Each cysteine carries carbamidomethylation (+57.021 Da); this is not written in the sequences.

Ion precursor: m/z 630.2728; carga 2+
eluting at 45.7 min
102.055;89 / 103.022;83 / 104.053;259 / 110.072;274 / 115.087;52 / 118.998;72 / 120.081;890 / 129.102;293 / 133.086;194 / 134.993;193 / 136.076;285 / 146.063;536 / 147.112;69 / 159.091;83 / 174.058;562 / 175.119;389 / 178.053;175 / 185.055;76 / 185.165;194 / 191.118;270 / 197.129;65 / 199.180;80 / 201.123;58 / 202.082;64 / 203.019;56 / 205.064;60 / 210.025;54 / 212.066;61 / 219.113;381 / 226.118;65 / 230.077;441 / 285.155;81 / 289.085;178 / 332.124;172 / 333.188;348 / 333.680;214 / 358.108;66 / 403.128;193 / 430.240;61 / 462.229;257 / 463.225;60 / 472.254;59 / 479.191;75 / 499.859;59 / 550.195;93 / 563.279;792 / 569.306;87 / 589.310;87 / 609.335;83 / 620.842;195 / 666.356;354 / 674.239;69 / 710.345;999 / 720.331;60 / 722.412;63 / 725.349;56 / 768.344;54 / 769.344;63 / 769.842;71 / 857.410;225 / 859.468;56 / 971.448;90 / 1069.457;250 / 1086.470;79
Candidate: [Acetyl]-MDNFFTEGTR
Confidence: high
Elemental formula: C54H78N14O19S
Theoretical neutral mass: 1258.5288 Da
Error: +1.8 ppm
Intensity explained: 55%
Neutral mass: 1258.531 Da
Stretches of unproven order: G8-T9
Peak annotations:
  102.06 imm. E
  104.05 imm. M
  120.08 imm. F
  146.06 a1
  174.06 b1
  175.12 y1
  202.08 int DN-CO
  230.08 int DN
  289.09 b2
  333.19 y3
  403.13 b3
  462.23 y4
  550.20 b4
  563.28 y5
  710.35 y6
  857.41 y7
  971.45 y8
  1069.46 y9-NH3

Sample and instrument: Biological source: Homo sapiens. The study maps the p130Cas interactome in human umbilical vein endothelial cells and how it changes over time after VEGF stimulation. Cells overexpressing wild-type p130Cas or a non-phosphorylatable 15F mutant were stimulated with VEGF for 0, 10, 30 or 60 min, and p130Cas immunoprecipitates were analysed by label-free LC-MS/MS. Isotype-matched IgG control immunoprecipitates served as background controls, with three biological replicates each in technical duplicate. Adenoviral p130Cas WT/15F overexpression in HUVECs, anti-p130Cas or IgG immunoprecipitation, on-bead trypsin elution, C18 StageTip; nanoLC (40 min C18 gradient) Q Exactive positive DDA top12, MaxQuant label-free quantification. Recorded for this sample: strain: HUVEC; material: endothelial cell lysate immunoprecipitate; genotype: p130Cas 15F mutant overexpression; treatment: VEGF; time: 30 min; extract: p130Cas IP; method: nanoLC-MS/MS Q Exactive, label-free DDA. Cleaved with trypsin. Fragmentation was done with HCD.